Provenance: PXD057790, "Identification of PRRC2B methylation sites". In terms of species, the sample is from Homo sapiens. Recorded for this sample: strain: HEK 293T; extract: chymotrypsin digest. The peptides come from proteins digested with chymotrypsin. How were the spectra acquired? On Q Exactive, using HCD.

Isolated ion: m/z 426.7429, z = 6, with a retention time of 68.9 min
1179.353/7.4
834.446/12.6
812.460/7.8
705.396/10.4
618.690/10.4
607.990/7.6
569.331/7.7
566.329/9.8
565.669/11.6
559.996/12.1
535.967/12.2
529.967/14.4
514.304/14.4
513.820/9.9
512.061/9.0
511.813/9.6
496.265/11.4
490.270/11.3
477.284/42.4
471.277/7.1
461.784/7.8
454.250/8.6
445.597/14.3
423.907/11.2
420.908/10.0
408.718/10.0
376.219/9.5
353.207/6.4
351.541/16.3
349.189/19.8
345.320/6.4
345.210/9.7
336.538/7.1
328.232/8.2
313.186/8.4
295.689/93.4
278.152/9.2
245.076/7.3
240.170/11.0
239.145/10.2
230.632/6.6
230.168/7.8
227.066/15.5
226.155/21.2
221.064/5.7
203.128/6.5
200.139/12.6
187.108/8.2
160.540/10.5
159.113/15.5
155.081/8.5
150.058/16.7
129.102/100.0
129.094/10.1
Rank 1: KKQEKTPKTPKGPSSVEDIKAKM
Confidence: probable
Not ruled out: none
Chemical formula: C111H195N31O35S
Error: -0.6 ppm
Bonds covered: 10 of 22
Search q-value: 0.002
From protein: Nucleophosmin (NPM1, P06748)
Precursor neutral mass: 2554.414 Da
Marked peaks: y1 +M 150.06, y2 +K 278.15, y3 +A 349.19, y4 +K 477.28, y4^2 239.15, y5^2 +I 295.69, y6 +D 705.40, y6^2 353.21, y7 +E 834.45, y14^3 496.27, b2^2 +KK 129.10, b4 +QE 514.30, y4-NH3^2 230.63, y7-H2O^2 408.72, b2-NH3 240.17, b5-NH3^2 313.19, prec-NH3^6 423.91, GP internal 155.08, SV-CO internal 159.11, SV internal 187.11, KA internal 200.14, PK internal 226.16, ED-H2O internal 227.07, ED internal 245.08, KAK internal 328.23